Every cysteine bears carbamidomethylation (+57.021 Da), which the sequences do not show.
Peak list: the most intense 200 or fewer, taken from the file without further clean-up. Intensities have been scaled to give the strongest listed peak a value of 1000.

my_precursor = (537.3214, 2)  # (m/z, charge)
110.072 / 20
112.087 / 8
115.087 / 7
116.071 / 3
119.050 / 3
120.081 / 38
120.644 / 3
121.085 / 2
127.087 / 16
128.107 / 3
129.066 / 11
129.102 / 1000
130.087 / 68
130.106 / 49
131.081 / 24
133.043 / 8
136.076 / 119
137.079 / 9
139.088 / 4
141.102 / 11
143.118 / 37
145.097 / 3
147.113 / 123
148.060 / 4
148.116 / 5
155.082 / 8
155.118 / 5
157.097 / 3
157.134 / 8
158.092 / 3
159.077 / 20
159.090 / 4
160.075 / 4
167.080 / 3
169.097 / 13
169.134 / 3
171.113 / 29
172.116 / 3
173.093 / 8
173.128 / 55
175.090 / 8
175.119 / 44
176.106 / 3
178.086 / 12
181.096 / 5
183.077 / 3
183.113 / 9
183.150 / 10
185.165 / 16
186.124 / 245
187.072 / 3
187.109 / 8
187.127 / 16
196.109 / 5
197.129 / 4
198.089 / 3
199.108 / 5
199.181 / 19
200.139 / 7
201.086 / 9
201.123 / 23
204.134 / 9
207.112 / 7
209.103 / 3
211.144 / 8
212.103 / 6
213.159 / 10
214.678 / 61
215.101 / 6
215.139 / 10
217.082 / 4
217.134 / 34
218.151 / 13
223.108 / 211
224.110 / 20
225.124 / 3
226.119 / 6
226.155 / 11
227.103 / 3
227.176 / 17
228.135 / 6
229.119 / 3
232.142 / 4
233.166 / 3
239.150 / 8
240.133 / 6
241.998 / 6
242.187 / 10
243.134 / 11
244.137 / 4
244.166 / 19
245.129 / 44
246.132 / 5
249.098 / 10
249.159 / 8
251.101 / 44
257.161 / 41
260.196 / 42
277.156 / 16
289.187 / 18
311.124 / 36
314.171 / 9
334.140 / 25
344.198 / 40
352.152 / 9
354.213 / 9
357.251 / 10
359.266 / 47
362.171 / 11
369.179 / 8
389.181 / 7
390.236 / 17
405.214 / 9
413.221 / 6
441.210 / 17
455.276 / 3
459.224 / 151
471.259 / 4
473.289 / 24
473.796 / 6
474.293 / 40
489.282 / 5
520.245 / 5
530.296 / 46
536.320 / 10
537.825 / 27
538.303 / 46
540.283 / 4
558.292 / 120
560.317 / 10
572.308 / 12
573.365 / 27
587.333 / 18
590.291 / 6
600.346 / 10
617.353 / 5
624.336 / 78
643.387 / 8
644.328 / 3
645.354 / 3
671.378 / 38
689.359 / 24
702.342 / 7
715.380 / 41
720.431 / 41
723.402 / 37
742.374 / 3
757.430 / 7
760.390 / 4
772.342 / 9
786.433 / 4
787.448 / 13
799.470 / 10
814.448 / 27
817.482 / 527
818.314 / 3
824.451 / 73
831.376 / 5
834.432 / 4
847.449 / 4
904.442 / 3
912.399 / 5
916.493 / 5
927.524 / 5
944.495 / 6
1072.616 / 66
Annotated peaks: 147.113 y1 +K, 260.196 y2 +L, 359.266 y3 +V, 474.293 y4 +D, 573.365 y5 +V, 720.431 y6 +F, 817.482 y7 +P, 473.289 y8++ +K, 129.066 b2 +AG, 257.161 b3 +K, 354.213 b4 +P, 600.346 b6 +FV, 715.380 b7 +D, 814.448 b8 +V, 927.524 b9 +L, 129.102 y1-H2O, 130.087 y1-NH3, 242.187 y2-H2O, 799.470 y7-H2O, 239.150 b3-H2O, 240.133 b3-NH3, 314.171 int. VDV, 344.198 int. PFV, 362.171 int. FVD, 459.224 int. PFVD, 558.292 int. PFVDV, 671.378 int. PFVDVL, 120.081 F immonium, 121.085 F immonium M+1, 130.106 y1-H2O M+1, 148.116 y1 M+1
Best candidate: AGKPFVDVLK
P(correct): 0.99
Modified residues: none; Molecular formula: C51H84N12O13; Monoisotopic mass: 1072.6281 Da; Precursor error: +0.2 ppm; Bond coverage: 8 of 9; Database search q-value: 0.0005; Species: Brachypodium distachyon; Observed mass: 1072.628 Da

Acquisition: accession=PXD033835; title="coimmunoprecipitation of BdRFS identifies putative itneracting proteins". Organism: Brachypodium distachyon. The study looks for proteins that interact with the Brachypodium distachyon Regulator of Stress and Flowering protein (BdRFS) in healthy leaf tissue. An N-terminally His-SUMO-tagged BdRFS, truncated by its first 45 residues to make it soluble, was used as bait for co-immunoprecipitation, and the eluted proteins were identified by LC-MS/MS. Recorded for this sample: material: leaf; health: healthy; extract: co-immunoprecipitation eluate, in-gel trypsin digest. Cleaved with trypsin. Instrument for these spectra: Q Exactive HF. Processing: isotope clusters collapsed and converted to charge 1; other peaks left as measured.